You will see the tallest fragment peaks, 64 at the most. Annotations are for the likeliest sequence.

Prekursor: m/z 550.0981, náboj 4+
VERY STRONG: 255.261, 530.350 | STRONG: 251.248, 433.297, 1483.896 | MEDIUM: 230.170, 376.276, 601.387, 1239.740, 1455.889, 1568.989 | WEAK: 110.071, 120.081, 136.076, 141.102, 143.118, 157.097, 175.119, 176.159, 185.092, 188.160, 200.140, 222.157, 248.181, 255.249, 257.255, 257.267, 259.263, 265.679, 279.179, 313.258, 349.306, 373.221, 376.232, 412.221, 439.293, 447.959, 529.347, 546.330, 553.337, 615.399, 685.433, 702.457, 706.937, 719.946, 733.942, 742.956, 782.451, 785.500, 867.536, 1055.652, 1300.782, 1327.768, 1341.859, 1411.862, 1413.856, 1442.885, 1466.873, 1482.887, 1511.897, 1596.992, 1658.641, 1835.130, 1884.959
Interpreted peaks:
376.276,y_1
433.297,y_2
530.350,y_3
265.679,y_3^2
601.387,y_4
702.457,b_2
685.433,b_8^2
1483.896,b_9
1596.992,b_10
785.500,b_3-H2O
1055.652,b_5-NH3
1239.740,b_7-NH3
1466.873,b_9-NH3
733.942,b_9-NH3^2
1568.989,a_10
412.221,internal PSIN
230.170,intact tag
Best match: (tmt)-K(tmt)DTIRPSINLAPGK(tmt) (0.99)
Formula: C90[13C]12H176N23[15N]3O26
Monoisotopic mass: 2196.3563 Da
Matched intensity: 46%
Bonds covered: 7 of 13
Order not fixed by the main ion series: K1-D2, T3-I8

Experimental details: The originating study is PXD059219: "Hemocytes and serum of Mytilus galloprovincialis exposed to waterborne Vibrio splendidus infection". organism=Mytilus galloprovincialis. Proteolysis was carried out with trypsin. The experiment used LTQ Orbitrap Elite as its mass spectrometer.